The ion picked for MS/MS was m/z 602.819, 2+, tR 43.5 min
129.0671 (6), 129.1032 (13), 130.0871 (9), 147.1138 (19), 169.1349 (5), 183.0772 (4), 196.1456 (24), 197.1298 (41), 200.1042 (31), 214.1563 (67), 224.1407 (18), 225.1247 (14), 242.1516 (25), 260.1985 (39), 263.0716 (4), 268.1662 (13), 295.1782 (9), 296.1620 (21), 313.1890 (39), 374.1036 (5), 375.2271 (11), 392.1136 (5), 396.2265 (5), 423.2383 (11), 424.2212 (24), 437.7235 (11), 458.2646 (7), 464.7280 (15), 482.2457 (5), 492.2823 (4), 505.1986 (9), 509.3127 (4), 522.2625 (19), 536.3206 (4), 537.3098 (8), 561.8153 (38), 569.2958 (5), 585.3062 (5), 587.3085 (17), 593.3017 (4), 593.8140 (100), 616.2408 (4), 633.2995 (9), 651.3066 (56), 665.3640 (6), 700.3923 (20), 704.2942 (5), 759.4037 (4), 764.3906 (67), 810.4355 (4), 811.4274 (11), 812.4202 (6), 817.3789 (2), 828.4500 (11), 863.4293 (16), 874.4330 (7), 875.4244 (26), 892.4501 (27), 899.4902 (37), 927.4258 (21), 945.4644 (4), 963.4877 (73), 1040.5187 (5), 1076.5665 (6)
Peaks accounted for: 147.1138 (y1), 260.1985 (y2), 375.2271 (y3), 522.2625 (y4), 651.3066 (y5), 764.3906 (y6), 892.4501 (y7), 963.4877 (y8), 482.2457 (y8(2+)), 1076.5665 (y9), 242.1516 (b2), 313.1890 (b3), 129.1032 (y1-18), 130.0871 (y1-17), 458.2646 (y4-64), 587.3085 (y5-64), 633.2995 (y5-18), 700.3923 (y6-64), 828.4500 (y7-64), 874.4330 (y7-18), 875.4244 (y7-17), 437.7235 (y7-18(2+)), 899.4902 (y8-64), 224.1407 (b2-18), 225.1247 (b2-17), 295.1782 (b3-18), 296.1620 (b3-17), 423.2383 (b4-18), 424.2212 (b4-17), 536.3206 (b5-18), 537.3098 (b5-17), 665.3640 (b6-18), 927.4258 (b8-18), 1040.5187 (b9-18), 214.1563 (a2), 593.8140 (parent-18(2+)), 200.1042 (int(AQ)), 263.0716 (int(M(+15.99)D)), 374.1036 (int(EM(+15.99)D-18)), 392.1136 (int(EM(+15.99)D)), 505.1986 (int(IEM(+15.99)D))
Proposed peptide: QLAQIEM(+15.99)DLK
How sure: very strong
Next best: n/a
Modifications: oxidation on M7
Calculated monoisotopic mass: 1203.6169 Da
Intensity explained: 80%
Cleavages seen: 9 of 9
Species: Homo sapiens
Observed mass: 1203.623 Da

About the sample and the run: The sample was obtained from Homo sapiens. Enzyme used for proteolysis: trypsin. The method of fragmentation was HCD.